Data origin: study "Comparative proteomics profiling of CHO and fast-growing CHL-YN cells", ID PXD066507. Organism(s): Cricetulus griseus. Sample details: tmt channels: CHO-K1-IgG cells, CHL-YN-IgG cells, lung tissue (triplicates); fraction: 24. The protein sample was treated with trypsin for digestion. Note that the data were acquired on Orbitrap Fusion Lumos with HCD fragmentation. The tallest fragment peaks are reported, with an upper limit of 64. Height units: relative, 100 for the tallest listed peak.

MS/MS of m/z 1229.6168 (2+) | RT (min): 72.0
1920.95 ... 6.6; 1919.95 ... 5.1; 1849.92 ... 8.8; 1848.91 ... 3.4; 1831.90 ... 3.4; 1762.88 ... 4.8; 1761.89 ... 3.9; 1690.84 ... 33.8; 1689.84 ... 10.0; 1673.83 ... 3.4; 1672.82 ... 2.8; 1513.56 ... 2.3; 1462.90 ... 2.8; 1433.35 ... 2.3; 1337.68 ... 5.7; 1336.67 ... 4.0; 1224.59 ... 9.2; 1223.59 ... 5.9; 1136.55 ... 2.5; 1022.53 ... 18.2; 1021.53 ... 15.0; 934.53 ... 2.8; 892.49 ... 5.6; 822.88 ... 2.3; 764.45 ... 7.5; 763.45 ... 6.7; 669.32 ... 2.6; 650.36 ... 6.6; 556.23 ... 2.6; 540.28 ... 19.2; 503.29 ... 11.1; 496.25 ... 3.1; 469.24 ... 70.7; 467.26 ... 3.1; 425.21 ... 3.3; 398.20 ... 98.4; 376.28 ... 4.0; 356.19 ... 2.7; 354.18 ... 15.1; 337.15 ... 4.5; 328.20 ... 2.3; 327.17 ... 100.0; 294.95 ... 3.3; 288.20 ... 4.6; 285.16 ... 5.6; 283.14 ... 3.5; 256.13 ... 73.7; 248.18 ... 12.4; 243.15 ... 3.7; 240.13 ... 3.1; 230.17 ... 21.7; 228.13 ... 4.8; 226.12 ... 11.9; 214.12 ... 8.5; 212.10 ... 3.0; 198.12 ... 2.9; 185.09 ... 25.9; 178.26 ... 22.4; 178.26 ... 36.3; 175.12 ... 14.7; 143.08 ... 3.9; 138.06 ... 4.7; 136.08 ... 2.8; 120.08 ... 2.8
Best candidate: [+42.0106]-AAAAAAAASAPQQLSDEELFSQLR (confidence 0.99)
Chemical formula: C105H168N30O38 | Calculated mass: 2457.2136 Da | Matched intensity: 71% | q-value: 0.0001 | Order not fixed by the main ion series: A1-A2, A8-A10, P11-Q13, S21-Q22
Peaks accounted for: 327.17 b4; 398.20 b5; 256.13 b3; 469.24 b6; 185.09 b2; 540.28 b7; 1022.53 y8 iso1; 354.18 int PQQ; 1021.53 y8; 175.12 y1; 226.12 int PQ; 503.29 y4; 1689.84 y14; 214.12 int AAA; 763.45 y6; 650.36 y5; 1223.59 y10; 1337.68 y11 iso1; 285.16 int AAAA; 892.49 y7; 228.13 a3; 288.20 y2; 1336.67 y11; 143.08 int AA; 1673.83 y14-NH3 iso1; 425.21 int APQQ; 467.26 int PQQL; 198.12 int PQ-CO; 120.08 F immonium; 1672.82 y14-NH3; 669.32 int PQQLSD; 1136.55 y9